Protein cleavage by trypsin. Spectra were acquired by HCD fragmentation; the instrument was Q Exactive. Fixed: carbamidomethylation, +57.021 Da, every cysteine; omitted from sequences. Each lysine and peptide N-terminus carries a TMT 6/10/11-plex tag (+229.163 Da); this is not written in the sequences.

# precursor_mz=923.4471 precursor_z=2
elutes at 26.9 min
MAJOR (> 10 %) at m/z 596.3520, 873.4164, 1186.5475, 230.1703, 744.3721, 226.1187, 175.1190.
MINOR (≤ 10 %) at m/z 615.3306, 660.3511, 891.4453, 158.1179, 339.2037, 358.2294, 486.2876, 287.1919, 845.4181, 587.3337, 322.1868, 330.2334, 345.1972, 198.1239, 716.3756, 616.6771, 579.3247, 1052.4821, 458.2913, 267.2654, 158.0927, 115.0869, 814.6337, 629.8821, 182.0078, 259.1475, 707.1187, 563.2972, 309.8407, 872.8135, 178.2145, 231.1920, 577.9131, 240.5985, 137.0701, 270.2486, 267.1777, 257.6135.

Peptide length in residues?
14 residues in total.

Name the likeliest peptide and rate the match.
GAQEEEPTDPQLM[+15.9949]R, probability 0.99

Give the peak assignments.
175.1190 y1, 563.2972 y4, 660.3511 y5, 287.1919 b1, 358.2294 b2, 486.2876 b3, 615.3306 b4, 744.3721 b5, 873.4164 b6, 1186.5475 b9, 158.0927 y1-NH3, 596.3520 y5-CH4SO, 330.2334 a2, 458.2913 a3, 587.3337 a4, 716.3756 a5, 845.4181 a6, 891.4453 precursor-CH4SO(2+), 339.2037 internal-PQL, 230.1703 cleaved tag

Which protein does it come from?
Pre-B-cell leukemia transcription factor 1 (Pbx1, P41778), residues 94 to 107.

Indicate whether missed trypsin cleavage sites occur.
No missed cleavages.